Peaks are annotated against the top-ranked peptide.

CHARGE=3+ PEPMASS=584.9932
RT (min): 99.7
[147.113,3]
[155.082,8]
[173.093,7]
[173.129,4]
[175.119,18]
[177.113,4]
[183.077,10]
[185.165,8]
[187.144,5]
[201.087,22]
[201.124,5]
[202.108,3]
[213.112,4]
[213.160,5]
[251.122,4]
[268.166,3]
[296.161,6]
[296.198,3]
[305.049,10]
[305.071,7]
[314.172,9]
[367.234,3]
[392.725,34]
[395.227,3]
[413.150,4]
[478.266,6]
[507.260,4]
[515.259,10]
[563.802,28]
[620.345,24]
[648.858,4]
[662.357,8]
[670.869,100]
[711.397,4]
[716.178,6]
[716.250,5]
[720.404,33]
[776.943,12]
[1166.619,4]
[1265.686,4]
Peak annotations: y1 at 175.119; y4 at 515.259; y6²⁺ at 392.725; y8²⁺ at 507.260; y9²⁺ at 563.802; y10²⁺ at 620.345; y11²⁺ at 670.869; y12²⁺ at 720.404; y13²⁺ at 776.943; b2 at 201.087; b3 at 314.172; y11-NH3²⁺ at 662.357; y12-H2O²⁺ at 711.397; b2-H2O at 183.077; b3-H2O at 296.161; b4-H2O at 395.227; a2 at 173.093; int VT-CO at 173.129; int LV-CO at 185.165; int VT at 201.124; int LV at 213.160
Top hit: EALVTILNDLRPQDR
Probability: 0.99
Could also be: n/a
Modifications: none
Molecular formula: C75H129N23O25
Monoisotopic mass: 1751.9530 Da
Mass error: +2.7 ppm
Bonds covered: 9 of 14
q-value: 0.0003
Source protein: Inter-alpha-trypsin inhibitor heavy chain H5 (Itih5, Q8BJD1)
Location: 316-330
Organism: Mus musculus
Neutral mass: 1751.958 Da

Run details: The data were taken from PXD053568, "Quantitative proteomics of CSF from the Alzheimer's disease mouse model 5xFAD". Species of origin: Mus musculus. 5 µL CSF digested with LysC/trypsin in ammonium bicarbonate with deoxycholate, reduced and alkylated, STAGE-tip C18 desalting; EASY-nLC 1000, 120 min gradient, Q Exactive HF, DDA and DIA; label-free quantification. Enzymatic digestion was performed using trypsin. Instrument = Q Exactive HF; fragmentation = HCD.